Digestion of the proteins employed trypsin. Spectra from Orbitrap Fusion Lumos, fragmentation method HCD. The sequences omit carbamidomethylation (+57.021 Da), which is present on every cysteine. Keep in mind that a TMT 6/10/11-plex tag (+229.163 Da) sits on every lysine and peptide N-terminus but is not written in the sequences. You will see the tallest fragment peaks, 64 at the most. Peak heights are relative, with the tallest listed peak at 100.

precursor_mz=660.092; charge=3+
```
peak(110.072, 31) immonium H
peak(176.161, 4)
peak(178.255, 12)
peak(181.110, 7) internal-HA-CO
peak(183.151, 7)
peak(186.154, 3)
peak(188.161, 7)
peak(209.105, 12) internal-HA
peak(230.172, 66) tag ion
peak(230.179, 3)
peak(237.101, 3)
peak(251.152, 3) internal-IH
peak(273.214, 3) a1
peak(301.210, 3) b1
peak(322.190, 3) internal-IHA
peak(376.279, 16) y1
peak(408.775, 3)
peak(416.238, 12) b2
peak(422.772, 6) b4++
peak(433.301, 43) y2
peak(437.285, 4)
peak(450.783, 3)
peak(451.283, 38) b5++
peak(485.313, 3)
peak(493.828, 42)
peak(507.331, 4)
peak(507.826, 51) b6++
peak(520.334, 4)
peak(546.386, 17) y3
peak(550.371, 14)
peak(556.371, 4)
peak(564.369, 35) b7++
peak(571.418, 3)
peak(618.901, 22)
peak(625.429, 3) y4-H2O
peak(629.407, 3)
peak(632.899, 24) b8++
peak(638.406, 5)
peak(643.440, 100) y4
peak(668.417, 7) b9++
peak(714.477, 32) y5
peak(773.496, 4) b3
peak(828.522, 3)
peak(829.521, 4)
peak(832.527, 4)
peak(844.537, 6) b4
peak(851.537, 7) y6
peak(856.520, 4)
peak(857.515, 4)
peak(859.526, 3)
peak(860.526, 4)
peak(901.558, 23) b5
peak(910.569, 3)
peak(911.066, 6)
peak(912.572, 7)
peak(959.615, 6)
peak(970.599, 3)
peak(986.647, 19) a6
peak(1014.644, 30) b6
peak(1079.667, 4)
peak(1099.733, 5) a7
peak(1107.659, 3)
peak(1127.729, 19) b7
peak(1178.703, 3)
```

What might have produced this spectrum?
ADKAGIIHAPIGK - secure

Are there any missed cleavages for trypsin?
Total missed: 1 (after K3).

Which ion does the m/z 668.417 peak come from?
m/z 668.417 is identified as b9++, representing the first 9 residues (ADKAGIIHA), charge 2+.

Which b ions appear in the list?
b1, b2, b3, b4, b5, b6, b7, b8 and b9.